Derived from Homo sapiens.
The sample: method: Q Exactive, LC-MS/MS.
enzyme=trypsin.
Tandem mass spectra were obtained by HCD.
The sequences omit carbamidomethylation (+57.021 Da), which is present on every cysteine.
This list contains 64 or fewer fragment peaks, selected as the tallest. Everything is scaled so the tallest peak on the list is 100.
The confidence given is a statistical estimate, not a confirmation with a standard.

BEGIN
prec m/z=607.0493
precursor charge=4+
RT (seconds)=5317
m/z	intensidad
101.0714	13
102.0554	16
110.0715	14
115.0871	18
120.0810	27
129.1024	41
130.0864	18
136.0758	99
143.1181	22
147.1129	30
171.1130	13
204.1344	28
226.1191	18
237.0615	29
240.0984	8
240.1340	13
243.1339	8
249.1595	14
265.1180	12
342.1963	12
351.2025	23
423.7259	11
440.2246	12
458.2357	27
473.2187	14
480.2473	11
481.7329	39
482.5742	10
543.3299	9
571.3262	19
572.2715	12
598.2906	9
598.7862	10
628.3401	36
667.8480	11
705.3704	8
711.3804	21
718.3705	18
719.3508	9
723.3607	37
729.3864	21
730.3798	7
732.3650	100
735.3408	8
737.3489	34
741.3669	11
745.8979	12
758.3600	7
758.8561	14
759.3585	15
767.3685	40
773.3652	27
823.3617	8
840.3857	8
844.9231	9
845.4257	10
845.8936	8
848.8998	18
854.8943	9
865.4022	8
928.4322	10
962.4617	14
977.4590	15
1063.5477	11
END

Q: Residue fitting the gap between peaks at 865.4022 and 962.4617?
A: A difference of 97.0595 is observed; it matches proline (P), residue mass 97.0528.

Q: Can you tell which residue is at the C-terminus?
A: K = lysine.

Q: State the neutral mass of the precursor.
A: Computed: 2424.168 Da. Method: (m/z − 1.00728) × 4.

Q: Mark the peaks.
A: 147.1129 = y(1) +K, 204.1344 = y(2) +G, 351.2025 = y(3) +F, 480.2473 = y(4) +E, 737.3489 = y(6) +EQ, 865.4022 = y(7) +Q, 962.4617 = y(8) +P, 481.7329 = y(8)++, 767.3685 = y(14)++, 848.8998 = y(15)++ +Y, 458.2357 = b(4), 571.3262 = b(5) +L, 628.3401 = b(6) +G, 729.3864 = b(7) +T, 667.8480 = b(13)++, 732.3650 = b(14)++ +E, 844.9231 = b(16)++ +PQ, 129.1024 = y(1)-H2O, 130.0864 = y(1)-NH3, 473.2187 = y(8)-NH3++, 758.3600 = y(14)-H2O++, 758.8561 = y(14)-NH3++, 840.3857 = y(15)-NH3++, 440.2246 = b(4)-H2O, 711.3804 = b(7)-H2O, 723.3607 = b(14)-H2O++, 143.1181 = int. LG-CO, 171.1130 = int. LG, 226.1191 = int. PQ, 265.1180 = int. TY, 101.0714 = imm. Q, 102.0554 = imm. E, 120.0810 = imm. F, 136.0758 = imm. Y, 759.3585 = y(14)-NH3++ isotope, 845.4257 = b(16)++ isotope

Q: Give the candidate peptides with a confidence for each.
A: RDVSLGTYGSRAAEPQEQEFGK (near certain, 99%)

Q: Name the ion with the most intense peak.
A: The ion observed at m/z 732.3650 is b(14)++. It represents the first 14 residues (RDVSLGTYGSRAAE), charge 2+.

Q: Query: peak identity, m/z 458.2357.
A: The ion b(4) accounts for m/z 458.2357: the first 4 residues (RDVS), charge 1+.

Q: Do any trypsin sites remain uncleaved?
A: 2: after R1 and R11.